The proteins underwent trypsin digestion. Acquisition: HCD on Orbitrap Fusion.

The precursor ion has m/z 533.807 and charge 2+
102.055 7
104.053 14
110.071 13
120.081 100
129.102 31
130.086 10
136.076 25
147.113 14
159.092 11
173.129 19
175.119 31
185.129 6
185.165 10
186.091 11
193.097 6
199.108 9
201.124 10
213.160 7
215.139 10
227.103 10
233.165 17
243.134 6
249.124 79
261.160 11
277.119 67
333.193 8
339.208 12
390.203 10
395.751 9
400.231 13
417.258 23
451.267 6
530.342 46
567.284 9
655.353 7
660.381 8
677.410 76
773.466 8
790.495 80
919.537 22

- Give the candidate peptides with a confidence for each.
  {"FELFINKR": "confident, 99%"}

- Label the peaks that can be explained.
  * 175.119 = y1
* 417.258 = y3
* 530.342 = y4
* 677.410 = y5
* 339.208 = y5^2+
* 790.495 = y6
* 395.751 = y6^2+
* 919.537 = y7
* 277.119 = b2
* 390.203 = b3
* 400.231 = y3-NH3
* 660.381 = y5-NH3
* 773.466 = y6-NH3
* 451.267 = y7-H2O^2+
* 249.124 = a2
* 215.139 = internal EL-CO
* 233.165 = internal LF-CO
* 243.134 = internal EL
* 261.160 = internal LF
* 102.055 = imm E
* 120.081 = imm F